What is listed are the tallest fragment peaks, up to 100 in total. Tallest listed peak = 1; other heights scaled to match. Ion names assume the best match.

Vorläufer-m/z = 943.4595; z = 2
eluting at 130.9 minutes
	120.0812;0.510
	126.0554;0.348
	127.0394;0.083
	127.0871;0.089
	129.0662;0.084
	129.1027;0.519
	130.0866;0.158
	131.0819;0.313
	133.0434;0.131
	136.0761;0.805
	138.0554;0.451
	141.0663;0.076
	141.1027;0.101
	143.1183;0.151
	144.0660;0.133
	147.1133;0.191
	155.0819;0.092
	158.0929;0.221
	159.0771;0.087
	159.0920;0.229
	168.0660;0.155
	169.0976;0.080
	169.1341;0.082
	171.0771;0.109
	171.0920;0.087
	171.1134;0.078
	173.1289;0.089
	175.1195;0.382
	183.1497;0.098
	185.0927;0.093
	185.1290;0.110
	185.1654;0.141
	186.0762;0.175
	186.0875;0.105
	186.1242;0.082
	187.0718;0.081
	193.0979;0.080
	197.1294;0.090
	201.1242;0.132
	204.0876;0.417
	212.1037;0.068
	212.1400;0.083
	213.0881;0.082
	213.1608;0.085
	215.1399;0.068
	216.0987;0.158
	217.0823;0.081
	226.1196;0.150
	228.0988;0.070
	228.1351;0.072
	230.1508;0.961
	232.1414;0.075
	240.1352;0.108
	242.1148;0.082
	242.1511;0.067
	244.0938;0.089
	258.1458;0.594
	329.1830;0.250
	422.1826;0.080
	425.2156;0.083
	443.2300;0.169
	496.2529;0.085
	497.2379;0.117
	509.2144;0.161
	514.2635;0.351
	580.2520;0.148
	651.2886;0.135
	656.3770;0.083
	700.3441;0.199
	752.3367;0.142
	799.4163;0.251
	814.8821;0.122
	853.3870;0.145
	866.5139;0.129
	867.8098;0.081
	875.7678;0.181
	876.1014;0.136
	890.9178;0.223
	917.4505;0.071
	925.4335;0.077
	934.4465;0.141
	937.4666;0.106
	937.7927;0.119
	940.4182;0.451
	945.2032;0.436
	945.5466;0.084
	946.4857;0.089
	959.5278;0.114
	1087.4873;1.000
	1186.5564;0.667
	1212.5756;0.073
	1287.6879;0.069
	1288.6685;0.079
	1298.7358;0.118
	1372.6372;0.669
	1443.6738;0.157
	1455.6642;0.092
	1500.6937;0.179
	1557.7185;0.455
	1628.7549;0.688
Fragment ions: {"175.1195": "y1", "422.1826": "y3", "509.2144": "y4", "580.2520": "y5", "651.2886": "y6", "752.3367": "y7", "853.3870": "y8", "940.4182": "y9", "1087.4873": "y10", "1186.5564": "y11", "1372.6372": "y12", "1443.6738": "y13", "1500.6937": "y14", "1557.7185": "y15", "1628.7549": "y16", "814.8821": "y16++", "159.0771": "b1", "258.1458": "b2", "329.1830": "b3", "443.2300": "b5", "514.2635": "b6", "700.3441": "b7", "799.4163": "b8", "946.4857": "b9", "158.0929": "y1-NH3", "240.1352": "b2-H2O", "425.2156": "b5-H2O", "496.2529": "b6-H2O", "131.0819": "a1", "230.1508": "a2", "934.4465": "prec-H2O++", "129.0662": "AG internal", "143.1183": "VA-CO internal", "171.1134": "VA internal", "186.0875": "AGG internal", "228.1351": "VAG internal", "120.0812": "imm(F)", "133.0434": "imm(C(cam))", "159.0920": "imm(W)"}
Shortlist:
- [Carbamidomethyl]-TVAGGAWVFSTTAASSC[Carbamidomethyl]R	60%
Measured neutral mass: 1884.904 Da

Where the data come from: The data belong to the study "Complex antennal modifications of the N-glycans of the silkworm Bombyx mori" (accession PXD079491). The sample material stems from Bombyx mori. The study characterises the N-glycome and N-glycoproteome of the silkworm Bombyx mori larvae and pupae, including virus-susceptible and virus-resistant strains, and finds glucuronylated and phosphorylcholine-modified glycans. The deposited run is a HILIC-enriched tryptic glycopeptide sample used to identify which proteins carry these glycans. Conditions of this sample: extract: HILIC glycopeptide enrichment, trypsin in-solution digest. Enzymatic digestion was performed using trypsin. Spectra from Q Exactive HF, fragmentation method HCD.